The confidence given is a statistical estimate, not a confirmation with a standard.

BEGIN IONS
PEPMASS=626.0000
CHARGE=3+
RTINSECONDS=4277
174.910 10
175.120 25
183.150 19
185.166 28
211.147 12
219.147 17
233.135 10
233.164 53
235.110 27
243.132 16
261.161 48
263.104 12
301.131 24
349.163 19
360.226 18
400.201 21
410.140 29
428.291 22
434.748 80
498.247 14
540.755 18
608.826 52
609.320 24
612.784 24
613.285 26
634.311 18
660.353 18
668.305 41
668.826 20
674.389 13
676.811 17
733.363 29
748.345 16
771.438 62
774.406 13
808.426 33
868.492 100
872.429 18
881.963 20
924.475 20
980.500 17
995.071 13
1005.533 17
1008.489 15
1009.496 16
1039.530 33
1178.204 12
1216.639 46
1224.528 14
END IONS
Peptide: LFVYHPNHPPASEVLR
ID confidence: confident
PTMs: none
Molecular formula: C88H130N24O22
Mass error: -0.5 ppm
Explained intensity: 54%
Bonds covered: 9 of 15
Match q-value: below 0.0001
Protein: Serum paraoxonase/arylesterase 2 (Pon2, Q62086)
Protein's organism: Mus musculus
Order not shown by the fragments: Y4-H5, P6-N7, A11-L15
Assignments:
175.120 y1
674.389 y6
771.438 y7
868.492 y8
434.748 y8++
1005.533 y9
1216.639 y11
608.826 y11++
808.426 y14++
881.963 y15++
261.161 b2
360.226 b3
660.353 b5
1008.489 b8
233.164 a2
301.131 int. YH
349.163 int. HPN
400.201 int. VYH
1009.496 b8 13C

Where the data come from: Species of origin: Mus musculus. The protease used was trypsin. Fragment spectra were generated by HCD and measured on Orbitrap Exploris 480.